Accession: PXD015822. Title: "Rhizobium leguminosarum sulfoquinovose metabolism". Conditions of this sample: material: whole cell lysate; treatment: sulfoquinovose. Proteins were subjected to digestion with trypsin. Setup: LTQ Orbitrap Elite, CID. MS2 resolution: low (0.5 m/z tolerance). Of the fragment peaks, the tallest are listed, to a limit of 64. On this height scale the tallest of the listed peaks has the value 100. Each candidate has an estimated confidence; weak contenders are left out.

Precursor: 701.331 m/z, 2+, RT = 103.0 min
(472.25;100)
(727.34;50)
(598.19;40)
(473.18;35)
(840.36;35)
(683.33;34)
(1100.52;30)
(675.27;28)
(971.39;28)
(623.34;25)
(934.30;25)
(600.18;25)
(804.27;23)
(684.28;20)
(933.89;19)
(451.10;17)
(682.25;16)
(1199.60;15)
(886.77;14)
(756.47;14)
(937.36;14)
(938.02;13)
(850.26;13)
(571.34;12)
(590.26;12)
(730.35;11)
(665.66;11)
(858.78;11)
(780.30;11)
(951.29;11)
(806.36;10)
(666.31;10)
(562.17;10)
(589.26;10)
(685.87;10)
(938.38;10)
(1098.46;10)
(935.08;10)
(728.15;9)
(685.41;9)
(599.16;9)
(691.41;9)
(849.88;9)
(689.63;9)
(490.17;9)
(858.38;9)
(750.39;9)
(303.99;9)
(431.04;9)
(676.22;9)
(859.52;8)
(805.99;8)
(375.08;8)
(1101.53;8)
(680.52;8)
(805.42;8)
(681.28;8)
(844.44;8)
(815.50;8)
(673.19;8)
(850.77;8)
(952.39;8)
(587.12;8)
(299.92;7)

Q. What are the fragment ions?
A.
- y2, 303.99
- b4, 431.04
- y3, 451.10
- b5, 562.17
- y4, 598.19
- y4 13C, 599.16
- b6, 675.27
- b6 13C, 676.22
- y5, 727.34
- y5 13C, 728.15
- b7, 804.27
- b7 13C, 805.42
- y6, 840.36
- b8, 951.29
- b8 13C, 952.39
- y7, 971.39
- b9, 1098.46
- y8, 1100.52
- y8 13C, 1101.53
- y9, 1199.60

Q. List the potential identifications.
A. AMVEMLEFFER
Probability correct: 0.99